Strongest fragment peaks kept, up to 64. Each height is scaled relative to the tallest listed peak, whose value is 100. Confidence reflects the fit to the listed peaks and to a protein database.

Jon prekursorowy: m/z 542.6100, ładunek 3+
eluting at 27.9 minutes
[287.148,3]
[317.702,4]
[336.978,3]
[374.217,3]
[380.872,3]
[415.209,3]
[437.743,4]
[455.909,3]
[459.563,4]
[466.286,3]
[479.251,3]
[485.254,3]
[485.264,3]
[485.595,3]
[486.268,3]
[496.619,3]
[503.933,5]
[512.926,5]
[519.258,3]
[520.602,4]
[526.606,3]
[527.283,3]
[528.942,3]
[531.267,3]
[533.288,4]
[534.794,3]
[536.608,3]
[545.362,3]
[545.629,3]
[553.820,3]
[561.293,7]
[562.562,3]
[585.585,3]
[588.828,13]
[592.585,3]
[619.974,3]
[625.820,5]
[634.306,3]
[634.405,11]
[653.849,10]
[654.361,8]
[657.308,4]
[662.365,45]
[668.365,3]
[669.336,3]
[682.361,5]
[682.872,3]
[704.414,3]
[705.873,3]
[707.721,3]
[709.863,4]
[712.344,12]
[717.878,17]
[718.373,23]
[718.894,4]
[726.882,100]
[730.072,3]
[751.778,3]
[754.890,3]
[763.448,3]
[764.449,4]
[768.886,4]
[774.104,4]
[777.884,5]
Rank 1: [Acetyl]-MEFRQEEFRKLA 99%
PTMs: acetylation on the N-terminus
Precursor error: +3.1 ppm
Matched intensity: 57%
Protein: Vesicular glutamate transporter 1 (Slc17a7, Q3TXX4)
Observed mass: 1624.808 Da
Annotated peaks: 437.743 -> y7-18(2+), 536.608 -> p-18(3+), 588.828 -> y9(2+), 634.405 -> y5, 653.849 -> y10-17(2+), 662.365 -> y10(2+), 712.344 -> b10(2+), 717.878 -> y11-18(2+), 718.373 -> y11-17(2+), 726.882 -> y11(2+), 763.448 -> y6, 768.886 -> b11(2+)

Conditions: Organism(s): Mus musculus. Sample details: material: cerebellum; extract: endogenous peptide extract. Protease treatment was omitted before the peptides were measured. These spectra were measured on timsTOF HT.